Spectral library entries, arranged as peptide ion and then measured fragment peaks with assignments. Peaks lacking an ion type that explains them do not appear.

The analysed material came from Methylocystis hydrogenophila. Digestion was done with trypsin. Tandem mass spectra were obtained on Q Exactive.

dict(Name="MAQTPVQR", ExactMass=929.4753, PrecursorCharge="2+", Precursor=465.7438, mz=[70.066,72.081,84.045,101.071,104.053,175.090,175.119,199.108,200.104,203.085,212.103,230.113,250.153,303.177,331.143,355.701,391.220,398.206,456.744,499.298,600.346,710.398,711.378,728.405,782.418,799.440], RelativeIntensity=[999,43,65,240,264,236,122,430,41,132,31,41,100,32,67,119,29,34,72,382,208,39,40,178,23,107], label=["imm(P)","imm(V)","imm(Q-NH3)","imm(Q)","imm(M)","a(2)","y(1)","TP internal","AQ internal","b(2)","QT-H2O internal","QT internal","y(4)++","y(2)","b(3)","y(6)-H2O++","y(7)-H2O++","AQTP internal","precursor-H2O++","y(4)","y(5)","y(6)-H2O","y(6)-NH3","y(6)","y(7)-NH3","y(7)"])
Confidence: 0.99

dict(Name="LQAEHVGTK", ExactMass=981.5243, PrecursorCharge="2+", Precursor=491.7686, mz=[72.081,74.061,84.045,84.081,86.097,101.071,110.072,129.102,130.087,147.113,214.154,225.123,242.150,248.160,305.182,313.185,338.145,366.175,371.198,404.250,426.222,426.716,435.228,437.217,482.766,541.309,579.286,652.336,670.351,678.356,723.381,741.389,851.429,852.421,869.446], RelativeIntensity=[73,11,28,117,999,42,93,170,48,104,35,150,363,34,111,41,88,13,27,94,193,321,113,71,21,110,32,22,103,11,61,759,24,104,81], label=["imm(V)","imm(T)","imm(E-H2O)","imm(K-NH3)","imm(L/I)","imm(Q)","imm(H)","y(1)-H2O","y(1)-NH3","y(1)","a(2)","b(2)-NH3","b(2)","y(2)","y(3)","b(3)","AEH internal","EHV internal","y(7)++","y(4)","y(8)-H2O++","y(8)-NH3++","y(8)++","AEHV internal","precursor-H2O++","y(5)","b(5)","y(6)-H2O","y(6)","b(6)","y(7)-H2O","y(7)","y(8)-H2O","y(8)-NH3","y(8)"])
Confidence: 0.99

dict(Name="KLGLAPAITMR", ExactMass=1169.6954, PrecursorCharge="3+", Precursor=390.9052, mz=[84.081,86.097,104.053,141.102,158.093,169.097,175.119,204.107,205.100,233.096,284.197,289.133,290.695,306.159,344.694,355.235,384.300,407.207,412.291,455.335,465.318,483.329,502.285,520.293,573.317,591.329,623.422,651.419,688.383], RelativeIntensity=[225,999,30,69,25,66,188,19,31,20,18,39,20,79,128,23,20,411,65,83,23,348,18,287,17,221,41,161,68], label=["imm(K-NH3)","imm(L/I)","imm(M)","b(3)-H2O++","y(1)-NH3","AP internal","y(1)","y(3)++","TM-CO internal","TM internal","LGL internal","y(2)-NH3","b(6)++","y(2)","y(6)++","LGLA internal","a(4)","y(3)","b(4)","a(5)","b(5)-H2O","b(5)","y(4)-H2O","y(4)","y(5)-H2O","y(5)","a(7)","b(7)","y(6)"])
Confidence: 0.99

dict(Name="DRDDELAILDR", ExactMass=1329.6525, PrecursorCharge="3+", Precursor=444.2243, mz=[102.055,157.134,158.093,175.119,185.129,199.181,201.123,227.175,229.118,255.109,258.661,272.135,273.119,290.145,316.118,386.205,387.161,403.230,485.164,502.189,516.314,587.349,603.237,614.206,631.232,700.438,716.323,744.316,787.356,815.352,928.430], RelativeIntensity=[93,185,42,519,87,52,25,25,27,40,72,26,97,202,15,74,44,935,26,344,754,624,125,23,999,31,109,497,128,413,32], label=["imm(E)","LA-CO internal","y(1)-NH3","y(1)","LA internal","IL-CO internal","LD-CO internal","IL internal","LD internal","b(2)-NH3","y(4)++","b(2)","y(2)-NH3","y(2)","b(5)++","y(3)-NH3","b(3)","y(3)","b(4)-NH3","b(4)","y(4)","y(5)","a(5)","b(5)-NH3","b(5)","y(6)","a(6)","b(6)","a(7)","b(7)","b(8)"])
Confidence: 0.99